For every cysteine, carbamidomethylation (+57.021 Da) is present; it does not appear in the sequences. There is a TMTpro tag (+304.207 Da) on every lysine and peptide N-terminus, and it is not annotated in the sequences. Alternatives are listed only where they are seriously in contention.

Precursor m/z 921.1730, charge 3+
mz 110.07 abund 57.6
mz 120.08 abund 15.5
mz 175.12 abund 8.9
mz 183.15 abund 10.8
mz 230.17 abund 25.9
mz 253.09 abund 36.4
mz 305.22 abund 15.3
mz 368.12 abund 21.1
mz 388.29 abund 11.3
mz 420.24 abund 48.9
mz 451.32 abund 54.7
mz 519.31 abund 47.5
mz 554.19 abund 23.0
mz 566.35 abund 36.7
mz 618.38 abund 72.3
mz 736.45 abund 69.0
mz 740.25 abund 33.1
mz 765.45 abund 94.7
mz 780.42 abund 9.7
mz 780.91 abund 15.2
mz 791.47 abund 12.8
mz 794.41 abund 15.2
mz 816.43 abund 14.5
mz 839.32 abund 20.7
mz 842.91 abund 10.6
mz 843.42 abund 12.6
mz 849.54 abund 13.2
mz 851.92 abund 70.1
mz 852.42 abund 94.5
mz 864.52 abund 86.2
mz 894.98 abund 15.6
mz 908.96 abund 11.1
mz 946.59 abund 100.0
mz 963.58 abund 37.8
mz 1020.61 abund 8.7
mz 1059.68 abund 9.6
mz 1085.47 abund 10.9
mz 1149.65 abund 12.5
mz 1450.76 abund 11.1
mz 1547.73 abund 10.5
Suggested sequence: DVVFVVGEGEDHDIPIGIDK
Estimated confidence: 99%
Mods: only the fixed ones; Formula: C112[13C]14H199N25[15N]4O39; Error: +5.1 ppm; Intensity explained: 81%; Cleavages seen: 16 of 19; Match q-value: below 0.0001; Source protein: Peptidyl-prolyl cis-trans isomerase FKBP5 (Fkbp5, Q64378); Position in protein: 185-204; Taxon: Mus musculus; Residues whose order the peaks leave open: G9-D11, G17-I18
Fragment annotation: Imm-H = 110.07, Imm-F = 120.08, int DH = 253.09, whole tag = 305.22, int DHD = 368.12, b1 = 420.24, y1 = 451.32, b2 = 519.31, y2 = 566.35, b3 = 618.38, y4 = 736.45, b4 = 765.45, b12^2 = 794.41, b13-H2O^2 = 842.91, y5 = 849.54, b13^2 = 851.92, b13^2 isotope = 852.42, b5 = 864.52, y6 = 946.59, b6 = 963.58, b7 = 1020.61, y7 = 1059.68, b8 = 1149.65, b11 = 1450.76

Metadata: The sample analysed here came from Mus musculus. Experimental condition: material: medial prefrontal cortex. Proteins were digested with trypsin. These spectra were measured on Orbitrap Fusion Lumos.